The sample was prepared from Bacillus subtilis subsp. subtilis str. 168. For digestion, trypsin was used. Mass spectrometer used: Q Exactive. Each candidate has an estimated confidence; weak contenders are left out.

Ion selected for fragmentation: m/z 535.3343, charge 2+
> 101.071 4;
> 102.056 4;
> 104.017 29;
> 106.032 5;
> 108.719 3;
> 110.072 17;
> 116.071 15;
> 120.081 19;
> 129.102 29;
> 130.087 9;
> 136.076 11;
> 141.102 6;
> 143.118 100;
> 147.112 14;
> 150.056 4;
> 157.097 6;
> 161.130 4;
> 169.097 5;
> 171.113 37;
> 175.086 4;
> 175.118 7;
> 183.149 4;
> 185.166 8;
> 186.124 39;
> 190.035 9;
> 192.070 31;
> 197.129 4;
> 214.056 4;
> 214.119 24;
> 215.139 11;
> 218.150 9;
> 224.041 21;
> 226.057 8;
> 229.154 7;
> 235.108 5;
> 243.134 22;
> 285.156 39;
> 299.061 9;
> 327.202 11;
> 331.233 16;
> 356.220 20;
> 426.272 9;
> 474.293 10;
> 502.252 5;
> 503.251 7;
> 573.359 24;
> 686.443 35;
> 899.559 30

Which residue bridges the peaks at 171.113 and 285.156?
Peak-to-peak difference 114.043; matches asparagine (N), residue mass 114.043.

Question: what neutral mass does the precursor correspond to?
(m/z − 1.00728) × 2 = 1068.654 Da.

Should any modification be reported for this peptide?
Yes, it has methylation on E7.

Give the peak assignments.
y1 +K = 147.112, y2 +A = 218.150, y3 +I = 331.233, y4 +E(me) = 474.293, y5 +V = 573.359, y6 +I = 686.443, y8 +NV = 899.559, b2 +AV = 171.113, b3 +N = 285.156, y1-18 = 129.102, y1-17 = 130.087, a2 = 143.118, int VN-28 = 186.124, int VN = 214.119, int VE(me)-28 = 215.139, int VE(me) = 243.134, int NVI = 327.202, int IVE(me) = 356.220, int VNVI = 426.272

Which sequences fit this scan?
AVNVIVE(me)IAK (probable)

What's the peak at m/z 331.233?
The m/z 331.233 peak is y3, meaning the last 3 residues (IAK), charge 1+.

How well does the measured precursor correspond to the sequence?
Error -0.2 ppm vs. calculated m/z 535.3344.

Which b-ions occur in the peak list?
b2 and b3.